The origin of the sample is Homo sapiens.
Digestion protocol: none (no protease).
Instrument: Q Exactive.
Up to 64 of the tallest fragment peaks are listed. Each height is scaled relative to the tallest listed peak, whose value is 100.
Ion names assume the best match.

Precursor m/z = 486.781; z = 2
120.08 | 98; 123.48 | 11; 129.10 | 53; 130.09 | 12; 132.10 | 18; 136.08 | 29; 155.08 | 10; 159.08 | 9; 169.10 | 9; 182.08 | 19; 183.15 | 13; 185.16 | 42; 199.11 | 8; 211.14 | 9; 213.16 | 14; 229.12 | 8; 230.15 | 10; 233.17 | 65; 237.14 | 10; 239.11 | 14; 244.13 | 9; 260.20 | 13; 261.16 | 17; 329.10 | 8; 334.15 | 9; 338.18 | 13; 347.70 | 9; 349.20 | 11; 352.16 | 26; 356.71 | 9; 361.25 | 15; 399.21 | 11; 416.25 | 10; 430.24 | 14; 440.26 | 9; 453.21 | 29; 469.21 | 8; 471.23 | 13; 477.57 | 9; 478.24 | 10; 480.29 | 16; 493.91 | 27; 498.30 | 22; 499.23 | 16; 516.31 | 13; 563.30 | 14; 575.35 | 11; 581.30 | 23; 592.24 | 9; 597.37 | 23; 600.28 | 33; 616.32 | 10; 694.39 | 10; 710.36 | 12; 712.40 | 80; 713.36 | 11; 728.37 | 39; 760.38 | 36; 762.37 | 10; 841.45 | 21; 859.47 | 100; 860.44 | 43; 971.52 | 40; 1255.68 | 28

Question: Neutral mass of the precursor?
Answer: The calculation (m/z − 1.00728) × 2 returns 971.547 Da.

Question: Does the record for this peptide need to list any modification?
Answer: No, none to report.

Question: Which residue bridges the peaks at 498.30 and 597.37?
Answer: The gap equals 99.07 and corresponds to valine (V), which has a residue mass of 99.07.

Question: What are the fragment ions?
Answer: 132.10: y1, 260.20: y2, 361.25: y3, 498.30: y4, 597.37: y5, 712.40: y6, 859.47: y7, 430.24: y7(2+), 261.16: b2, 713.36: b6, 841.45: b7, 480.29: y4-H2O, 694.39: y6-H2O, 347.70: y6-H2O(2+), 233.17: a2, 338.18: int VHT, 352.16: int DVH, 453.21: int DVHT, 499.23: int FDVH

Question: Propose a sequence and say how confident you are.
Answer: IFDVHTKI
Certainty: high